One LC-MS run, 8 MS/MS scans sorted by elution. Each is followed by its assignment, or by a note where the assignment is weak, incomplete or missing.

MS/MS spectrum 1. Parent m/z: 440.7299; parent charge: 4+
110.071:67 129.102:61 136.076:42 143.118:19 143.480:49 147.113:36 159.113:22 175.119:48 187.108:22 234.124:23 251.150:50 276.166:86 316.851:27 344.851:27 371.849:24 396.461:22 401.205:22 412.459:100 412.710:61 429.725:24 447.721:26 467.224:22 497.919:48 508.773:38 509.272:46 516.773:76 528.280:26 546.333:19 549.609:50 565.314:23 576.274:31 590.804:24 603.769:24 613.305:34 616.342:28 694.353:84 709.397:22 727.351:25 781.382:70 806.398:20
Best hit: LHESITK(cam)LKDM(ox)DTR
ID confidence: weak, 60%
Could also be: LHESITKLK(cam)DM(ox)DTR, very weak, 5%
The fragments leave the site open.
Observed mass: 1758.890 Da
Peak identities for the first candidate: {"H immonium": 110.071, "y1": 175.119, "b2": 251.150, "y2": 276.166, "y13(4+)": 412.459, "y13(4+) isotope": 412.710, "y7(2+)": 447.721, "b4": 467.224, "y13(3+)": 549.609, "y9(2+)": 590.804}

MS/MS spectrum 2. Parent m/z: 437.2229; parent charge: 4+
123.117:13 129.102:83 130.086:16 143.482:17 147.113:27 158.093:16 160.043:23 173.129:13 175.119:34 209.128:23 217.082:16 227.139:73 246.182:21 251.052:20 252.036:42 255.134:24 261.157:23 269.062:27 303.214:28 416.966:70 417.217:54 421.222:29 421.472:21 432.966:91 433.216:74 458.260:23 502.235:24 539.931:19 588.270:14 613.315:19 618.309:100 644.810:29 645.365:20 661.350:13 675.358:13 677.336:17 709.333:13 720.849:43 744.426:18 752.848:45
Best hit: KLSELEH(cam)M(ox)C(cam)LEKR
ID confidence: weak, 40%
Could also be: KLSELE(cam)HM(ox)C(cam)LEKR, very weak, 15%; KLSELEHM(ox)C(cam)LE(cam)KR, very weak, 15%
The fragments leave the site open.
Observed mass: 1744.862 Da
Peak identities for the first candidate: {"y1-NH3": 158.093, "y1": 175.119, "y2": 303.214, "prec-CH4SO(4+)": 421.222, "prec-CH4SO(4+) isotope": 421.472, "prec-NH3(4+)": 432.966, "prec-NH3(4+) isotope": 433.216, "b4": 458.260, "y11(3+)": 502.235, "y12(3+)": 539.931, "y8(2+)": 588.270, "y9(2+)": 644.810, "y10-CH4SO(2+)": 677.336, "y10(2+)": 709.333, "y11-CH4SO(2+)": 720.849, "y11(2+)": 752.848}

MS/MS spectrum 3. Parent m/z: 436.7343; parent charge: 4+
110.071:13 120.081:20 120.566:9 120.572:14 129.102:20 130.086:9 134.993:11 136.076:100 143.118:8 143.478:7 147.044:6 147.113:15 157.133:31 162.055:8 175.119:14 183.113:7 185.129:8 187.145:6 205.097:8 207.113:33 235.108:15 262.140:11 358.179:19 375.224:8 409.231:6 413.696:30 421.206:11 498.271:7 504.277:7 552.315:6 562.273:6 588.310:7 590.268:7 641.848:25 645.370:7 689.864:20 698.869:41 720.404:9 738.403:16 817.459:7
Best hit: YALNYQRPPLH(ox)IDK
ID confidence: weak, 45%
Could also be: YALNYQRPP(ox)LHIDK, very weak, 25%
The fragments leave the site open.
Observed mass: 1742.908 Da
Peak identities for the first candidate: {"H immonium": 110.071, "y1-H2O": 129.102, "y1-NH3": 130.086, "Y immonium": 136.076, "y1": 147.113, "internal-AL-CO": 157.133, "internal-AL": 185.129, "a2": 207.113, "b2": 235.108, "y2": 262.140, "y3": 375.224, "y7-H2O(2+)": 409.231, "internal-NYQR": 562.273, "y10(2+)": 641.848, "y11-H2O(2+)": 689.864, "y11(2+)": 698.869, "y6-H2O": 720.404, "y7-H2O": 817.459}

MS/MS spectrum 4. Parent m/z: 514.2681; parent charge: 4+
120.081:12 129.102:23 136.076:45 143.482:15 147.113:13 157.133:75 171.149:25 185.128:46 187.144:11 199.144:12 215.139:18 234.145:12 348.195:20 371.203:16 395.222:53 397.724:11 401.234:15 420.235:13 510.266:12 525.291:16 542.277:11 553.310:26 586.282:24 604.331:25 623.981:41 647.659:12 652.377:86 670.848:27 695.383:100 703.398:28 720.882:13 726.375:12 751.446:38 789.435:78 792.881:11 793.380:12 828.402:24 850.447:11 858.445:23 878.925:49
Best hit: LALTASHINQM(diox)FPNIHSK
ID confidence: strong, 85%
Molecular formula: C90H144N26O27S
Precursor mass error: +0.9 ppm
Matched intensity: 48%
Observed mass: 2053.043 Da
Peak identities: {"F immonium": 120.081, "y1-H2O": 129.102, "y1": 147.113, "a2": 157.133, "b2": 185.128, "internal-LT-CO": 187.144, "internal-LT": 215.139, "y2": 234.145, "y6(2+)": 348.195, "y3": 371.203, "b10(2+)": 525.291, "y15(3+)": 586.282, "y16(3+)": 623.981, "y17(3+)": 647.659, "y6": 695.383, "y13(2+)": 792.881, "y13(2+) isotope": 793.380, "y14(2+)": 828.402, "y15(2+)": 878.925}

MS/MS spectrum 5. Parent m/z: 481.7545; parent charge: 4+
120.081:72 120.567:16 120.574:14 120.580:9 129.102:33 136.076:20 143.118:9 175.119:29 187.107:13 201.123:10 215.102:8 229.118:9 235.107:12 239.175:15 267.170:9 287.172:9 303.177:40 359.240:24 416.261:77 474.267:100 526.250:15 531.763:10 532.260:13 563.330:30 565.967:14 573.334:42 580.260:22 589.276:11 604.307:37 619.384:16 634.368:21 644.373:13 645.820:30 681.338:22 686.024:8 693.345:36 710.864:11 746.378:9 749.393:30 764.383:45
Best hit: IDFKANSK(cam)DVDAFLQR
ID confidence: very weak, 30%
Could also be: IDFK(cam)ANSKDVDAFLQR, very weak, 15%; IDFKANSKD(cam)VDAFLQR, very weak, 15%
The fragments leave the site open.
Observed mass: 1922.989 Da
Peak identities for the first candidate: {"F immonium": 120.081, "y1": 175.119, "internal-DV-CO": 187.107, "a2": 201.123, "internal-DV": 215.102, "b2": 229.118, "y2": 303.177, "y3": 416.261, "y4": 563.330, "y14(3+)": 565.967, "y15(3+)": 604.307, "y5": 634.368, "b11(2+)": 645.820, "b12(2+)": 681.338, "y12(2+)": 710.864, "y6": 749.393}

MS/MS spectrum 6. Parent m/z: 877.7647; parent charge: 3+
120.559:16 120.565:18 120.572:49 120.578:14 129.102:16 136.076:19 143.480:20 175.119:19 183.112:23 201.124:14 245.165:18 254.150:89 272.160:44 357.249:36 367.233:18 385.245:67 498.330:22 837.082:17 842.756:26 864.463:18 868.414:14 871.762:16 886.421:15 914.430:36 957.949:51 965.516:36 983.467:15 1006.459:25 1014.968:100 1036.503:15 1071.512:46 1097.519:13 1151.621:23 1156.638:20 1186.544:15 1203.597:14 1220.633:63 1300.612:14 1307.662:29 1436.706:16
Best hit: SKKYELDQ(deam)EVIEASNTQEVTYR
ID confidence: very weak, 25%
Could also be: SKKYELDQEVIEASNTQEVTYR with an M+1 precursor, very weak, 10%
Either deamidation, or the instrument picked a heavier isotope.
Observed mass: 2630.272 Da
Peak identities for the first candidate: {"Y immonium": 136.076, "y1": 175.119, "b4(2+)": 254.150, "b15(2+)": 868.414, "prec-H2O(3+)": 871.762, "y9": 1097.519, "b10-H2O": 1203.597}

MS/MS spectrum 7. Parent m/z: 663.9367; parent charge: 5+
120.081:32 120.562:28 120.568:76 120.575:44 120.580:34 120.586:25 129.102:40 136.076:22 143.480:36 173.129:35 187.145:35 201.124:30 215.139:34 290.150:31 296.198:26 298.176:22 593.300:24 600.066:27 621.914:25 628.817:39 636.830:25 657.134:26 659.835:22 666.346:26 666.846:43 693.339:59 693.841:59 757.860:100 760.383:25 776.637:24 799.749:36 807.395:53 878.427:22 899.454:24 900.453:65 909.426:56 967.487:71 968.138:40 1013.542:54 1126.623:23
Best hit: ITTVLNMKPEEILGM(diox)VEEAAGTKM(ox)YDQKK
ID confidence: weak, 40%
Observed mass: 3314.647 Da
Peak identities: {"y1-H2O": 129.102, "Y immonium": 136.076, "a2": 187.145, "b2": 215.139, "b3-H2O": 298.176, "y10(2+)": 593.300, "y11(2+)": 628.817, "y12(2+)": 693.339, "y12(2+) isotope": 693.841, "y13(2+)": 757.860, "y14(2+)": 807.395}

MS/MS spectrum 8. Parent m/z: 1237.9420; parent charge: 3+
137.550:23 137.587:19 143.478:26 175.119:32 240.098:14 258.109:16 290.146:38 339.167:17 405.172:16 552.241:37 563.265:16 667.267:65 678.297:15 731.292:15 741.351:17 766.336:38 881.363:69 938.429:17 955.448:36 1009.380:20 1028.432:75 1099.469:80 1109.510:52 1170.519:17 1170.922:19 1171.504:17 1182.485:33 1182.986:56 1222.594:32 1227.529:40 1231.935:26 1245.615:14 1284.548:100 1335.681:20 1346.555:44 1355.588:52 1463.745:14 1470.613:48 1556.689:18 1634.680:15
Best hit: SDIGSADNYQKEVDEINKQLQLLGFNIDADTEK with an M+1 precursor
ID confidence: weak, 45%
Could also be: SDIGSADN(deam)YQKEVDEINKQLQLLGFNIDADTEK, very weak, 5%; SDIGSADNYQKEVDEIN(deam)KQLQLLGFNIDADTEK, very weak, 5%
Either deamidation, or the instrument picked a heavier isotope.
Observed mass: 3710.804 Da (M+1 peak)
Peak identities for the first candidate: {"y5": 563.265, "y6": 678.297, "y10": 1109.510, "y11": 1222.594, "prec-NH3(3+)": 1231.935, "y12": 1335.681, "y13": 1463.745, "b15-NH3": 1634.680}

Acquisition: The sample was taken from Caenorhabditis elegans. Recombinant proteins cross-linked with 0.5 mM BS3, cross-linked bands excised from SDS-PAGE, in-gel trypsin digest; Vanquish Neo with 50 cm µPAC Neo column, 60 min gradient; Orbitrap Ascend DDA, stepped HCD. Recorded for this sample: treatment: BS3 cross-linking; dose: 0.5 mM BS3; extract: in-gel trypsin digest of cross-linked bands. Protein cleavage by trypsin. Measured on Orbitrap Ascend.